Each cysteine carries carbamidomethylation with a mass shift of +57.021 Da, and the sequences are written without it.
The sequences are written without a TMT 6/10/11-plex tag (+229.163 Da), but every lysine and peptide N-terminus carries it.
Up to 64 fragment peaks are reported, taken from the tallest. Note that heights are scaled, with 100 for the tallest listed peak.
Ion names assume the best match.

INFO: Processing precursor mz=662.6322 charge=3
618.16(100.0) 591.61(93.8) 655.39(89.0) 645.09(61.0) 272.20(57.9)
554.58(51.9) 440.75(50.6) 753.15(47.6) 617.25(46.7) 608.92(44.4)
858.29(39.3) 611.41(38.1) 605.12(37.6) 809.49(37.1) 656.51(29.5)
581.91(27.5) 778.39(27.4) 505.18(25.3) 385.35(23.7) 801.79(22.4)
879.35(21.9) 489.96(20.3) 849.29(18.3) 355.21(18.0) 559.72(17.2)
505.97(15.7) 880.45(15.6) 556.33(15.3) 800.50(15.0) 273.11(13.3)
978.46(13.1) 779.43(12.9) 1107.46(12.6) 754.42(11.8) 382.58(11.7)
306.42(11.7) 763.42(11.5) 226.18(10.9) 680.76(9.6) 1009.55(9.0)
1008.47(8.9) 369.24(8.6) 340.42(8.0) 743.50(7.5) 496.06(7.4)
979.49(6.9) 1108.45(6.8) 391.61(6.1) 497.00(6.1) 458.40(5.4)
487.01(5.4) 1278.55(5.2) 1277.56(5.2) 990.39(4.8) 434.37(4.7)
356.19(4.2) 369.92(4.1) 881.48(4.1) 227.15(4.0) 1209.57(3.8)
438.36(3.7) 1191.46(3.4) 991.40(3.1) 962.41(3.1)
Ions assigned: 272.20 y2+, 385.35 y3+, 611.41 y5+, 306.42 y5++, 778.39 y6+, 879.35 y7+, 1008.47 y8+, 617.25 y10++, 458.40 b2+, 978.46 b6+, 489.96 b6++, 1107.46 b7+, 554.58 b7++, 605.12 b8++, 801.79 b11++, 858.29 b12++, 990.39 y8-H2O+, 655.39 b4-H3PO4+, 1009.55 b7-H3PO4+, 1191.46 b8-NH3+, 1277.56 b9-H3PO4+, 505.18 y8++ or b7-H3PO4++, 656.51 b4-H3PO4+ isotope, 779.43 y6+ isotope, 880.45 y7+ isotope, 979.49 b6+ isotope, 1108.45 b7+ isotope, 1278.55 b9-H3PO4+ isotope
Ranked matches:
#1 LDS[Phospho]QPQETS[Phospho]PELPR	very high
Elemental formula: C75[13C]4H131N20[15N]O34P2
Calculated monoisotopic mass: 1984.8747 Da
Explained intensity: 48%
Bonds covered: 8 of 13
Organism: Homo sapiens
Measured neutral mass: 1984.875 Da
Order not fixed by the main ion series: L1-D2, S3-Q4, P5-Q6, P10-E11, P13-R14

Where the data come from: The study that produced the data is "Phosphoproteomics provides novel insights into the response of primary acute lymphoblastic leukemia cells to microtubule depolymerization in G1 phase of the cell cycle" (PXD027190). The analysed material came from Homo sapiens. The study asks which protein expression and phosphorylation changes follow microtubule depolymerization by vincristine in G1-phase primary acute lymphoblastic leukemia cells. Elutriated G1 cells were treated with vehicle or vincristine for 12 h, with or without palbociclib pretreatment to block death induction, in biological triplicate and measured by TMT-multiplexed phosphoproteomics and total proteomics. Experimental condition: strain: ALL-5 primary acute lymphoblastic leukemia cells; material: cells (G1 phase, elutriated); health: acute lymphoblastic leukemia; medium: Iscove's Modified Dulbecco's Medium with supplements; extract: phosphopeptide enriched (TiO2 and Fe-NTA). Proteins were cut into peptides with trypsin. Source instrument: Orbitrap Fusion Lumos. Fragment m/z values are accurate only to about 0.5.